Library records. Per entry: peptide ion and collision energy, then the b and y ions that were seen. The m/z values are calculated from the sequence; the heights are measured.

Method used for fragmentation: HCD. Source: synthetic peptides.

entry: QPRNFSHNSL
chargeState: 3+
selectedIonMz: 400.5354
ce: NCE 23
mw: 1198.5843
peak_mz: [110.07, 132.10, 219.13, 333.18, 352.67, 434.21, 470.24, 491.24, 534.75, 536.27, 557.27, 704.34]
h: [34, 100, 68, 13, 17, 33, 12, 42, 99, 69, 45, 11]
annotation: ["imm H", "y1", "y2", "y3", "y6++", "b7++", "y4", "b8++", "b9++", "y9++", "y5", "y6"]

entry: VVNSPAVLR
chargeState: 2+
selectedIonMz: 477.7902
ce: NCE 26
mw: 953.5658
peak_mz: [175.12, 199.14, 278.18, 288.20, 313.19, 321.70, 378.72, 387.27, 400.22, 428.26, 458.31, 555.36, 568.31, 642.39, 667.38, 756.44, 855.50]
h: [1, 27, 4, 2, 6, 1, 1, 1, 4, 2, 2, 32, 1, 20, 1, 100, 7]
annotation: ["y1", "b2", "y5++", "y2", "b3", "y6++", "y7++", "y3", "b4", "y8++", "y4", "y5", "b6", "y6", "b7", "y7", "y8"]

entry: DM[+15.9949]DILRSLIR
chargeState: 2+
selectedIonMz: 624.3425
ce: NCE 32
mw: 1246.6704
peak_mz: [175.12, 263.07, 288.20, 378.10, 379.26, 401.29, 424.20, 435.80, 488.32, 491.18, 493.31, 566.83, 644.42, 757.50, 760.37, 847.40, 960.48, 1073.57]
h: [57, 6, 5, 13, 5, 2, 3, 100, 17, 5, 14, 82, 2, 2, 3, 2, 8, 16]
annotation: ["y1", "b2", "y2", "b3", "y6++", "y3", "b7++", "y7++", "y4", "b4", "y8++", "y9++", "y5", "y6", "b6", "b7", "b8", "b9"]

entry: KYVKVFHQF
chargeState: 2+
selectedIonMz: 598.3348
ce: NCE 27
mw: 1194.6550
peak_mz: [166.09, 292.17, 294.14, 391.23, 431.20, 451.77, 452.76, 515.80, 519.33, 534.29, 578.27, 618.40, 677.34, 765.47, 805.44, 902.52, 904.50, 1067.57]
h: [12, 20, 33, 20, 34, 12, 5, 100, 13, 24, 25, 15, 27, 11, 53, 77, 75, 64]
annotation: ["y1", "b2", "y2", "b3", "y3", "b7++", "y7++", "b8++", "b4", "y8++", "y4", "b5", "y5", "b6", "y6", "b7", "y7", "y8"]

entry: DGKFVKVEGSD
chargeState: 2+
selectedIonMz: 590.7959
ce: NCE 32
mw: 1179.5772
peak_mz: [134.04, 173.06, 221.08, 278.10, 301.15, 387.73, 407.14, 448.22, 452.25, 480.76, 504.77, 506.21, 524.28, 533.28, 547.29, 634.30, 675.38, 733.37, 774.45, 880.44, 903.49, 960.51, 1008.54, 1047.55, 1065.56]
h: [33, 6, 45, 25, 34, 4, 22, 57, 19, 11, 30, 15, 24, 68, 58, 75, 10, 67, 23, 100, 21, 8, 3, 4, 3]
annotation: ["y1", "b2", "y2", "y3", "b3", "b7++", "y4", "b4", "b8++", "b9++", "y9++", "y5", "b10++", "y10++", "b5", "y6", "b6", "y7", "b7", "y8", "b8", "b9", "y9", "b10", "y10"]

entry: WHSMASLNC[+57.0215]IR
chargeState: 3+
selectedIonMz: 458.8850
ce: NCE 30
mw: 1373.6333
peak_mz: [175.12, 288.20, 324.15, 338.18, 411.18, 448.23, 542.22, 562.28, 613.26, 675.36, 700.29, 762.39]
h: [41, 18, 26, 2, 6, 39, 4, 100, 10, 14, 23, 7]
annotation: ["y1", "y2", "b2", "y5++", "b3", "y3", "b4", "y4", "b5", "y5", "b6", "y6"]

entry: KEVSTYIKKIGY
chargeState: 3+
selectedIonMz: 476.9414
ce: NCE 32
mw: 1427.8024
peak_mz: [182.08, 239.10, 258.14, 304.69, 352.19, 357.21, 361.23, 442.77, 444.25, 480.28, 493.29, 536.81, 539.32, 545.29, 586.34, 595.86, 608.38, 624.37, 650.86, 708.36, 721.46, 821.44, 884.52, 949.54, 985.57, 1072.60]
h: [29, 27, 5, 5, 5, 8, 13, 16, 6, 48, 15, 44, 4, 27, 44, 7, 100, 4, 52, 23, 48, 6, 15, 7, 8, 16]
annotation: ["y1", "y2", "b2", "y5++", "y3", "b3", "y6++", "y7++", "b4", "y4", "y8++", "y9++", "b9++", "b5", "y10++", "b10++", "y5", "b11++", "y11++", "b6", "y6", "b7", "y7", "b8", "y8", "y9"]

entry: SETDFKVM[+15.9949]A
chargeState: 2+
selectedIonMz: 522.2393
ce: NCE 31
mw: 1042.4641
peak_mz: [217.08, 237.09, 318.13, 336.16, 414.20, 433.16, 464.25, 611.32, 726.35, 807.39, 827.40]
h: [100, 14, 5, 14, 2, 3, 22, 52, 33, 6, 70]
annotation: ["b2", "y2", "b3", "y3", "y7++", "b4", "y4", "y5", "y6", "b7", "y7"]

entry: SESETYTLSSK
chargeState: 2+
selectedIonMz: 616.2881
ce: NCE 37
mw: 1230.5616
peak_mz: [147.11, 217.08, 234.14, 304.11, 321.18, 349.69, 433.16, 434.26, 535.31, 698.37, 799.42, 928.46, 1015.49, 1144.54]
h: [11, 100, 22, 11, 57, 1, 1, 31, 41, 25, 33, 8, 29, 1]
annotation: ["y1", "b2", "y2", "b3", "y3", "y6++", "b4", "y4", "y5", "y6", "y7", "y8", "y9", "y10"]

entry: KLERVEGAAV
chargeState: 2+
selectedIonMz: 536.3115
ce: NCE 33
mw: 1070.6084
peak_mz: [118.09, 189.12, 242.19, 260.16, 313.70, 317.18, 371.23, 378.22, 406.73, 442.25, 446.22, 477.77, 626.40, 701.39, 755.44, 812.46, 830.44, 883.50, 943.52, 954.54]
h: [60, 67, 4, 2, 1, 1, 3, 10, 14, 100, 1, 90, 6, 14, 28, 22, 60, 100, 77, 73]
annotation: ["y1", "y2", "b2", "y3", "b5++", "y4", "b3", "b6++", "b7++", "b8++", "y5", "b9++", "b5", "y7", "b6", "b7", "y8", "b8", "y9", "b9"]

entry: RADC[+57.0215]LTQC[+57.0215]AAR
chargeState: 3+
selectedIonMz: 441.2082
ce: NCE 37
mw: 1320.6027
peak_mz: [175.12, 239.12, 246.16, 317.19, 343.17, 477.22, 503.20, 605.28, 616.29, 706.33]
h: [86, 7, 20, 26, 75, 55, 100, 41, 17, 22]
annotation: ["y1", "y4++", "y2", "y3", "b3", "y4", "b4", "y5", "b5", "y6"]

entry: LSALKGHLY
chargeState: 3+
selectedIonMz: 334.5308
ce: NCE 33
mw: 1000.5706
peak_mz: [182.08, 201.12, 272.16, 295.17, 309.17, 365.72, 401.23, 432.22, 444.75, 489.25, 617.34, 707.42, 730.42]
h: [68, 11, 15, 25, 17, 17, 16, 34, 7, 47, 100, 11, 37]
annotation: ["y1", "b2", "b3", "y2", "y5++", "y6++", "y7++", "y3", "y8++", "y4", "y5", "b7", "y6"]

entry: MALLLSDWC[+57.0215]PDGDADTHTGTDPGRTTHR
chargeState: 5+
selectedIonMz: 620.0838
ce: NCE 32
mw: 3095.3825
peak_mz: [175.12, 203.08, 207.12, 243.14, 312.18, 316.17, 412.73, 413.23, 429.25, 479.57, 514.27, 541.59, 542.34, 549.28, 598.94, 599.80, 629.37, 637.28, 668.33, 669.64, 718.85, 722.98, 744.40, 776.37, 811.89, 824.45, 897.91, 955.42]
h: [14, 8, 5, 3, 1, 14, 100, 42, 9, 2, 2, 1, 5, 5, 7, 6, 1, 6, 6, 36, 6, 3, 7, 5, 3, 9, 6, 5]
annotation: ["y1", "b2", "y3++", "y6+++", "y2", "b3", "y7++", "y3", "b4", "y13+++", "y4", "y15+++", "b5", "y10++", "y17+++", "y11++", "b6", "y18+++", "y12++", "y19+++", "y13++", "y20+++", "b7", "y14++", "y15++", "y7", "y17++", "y18++"]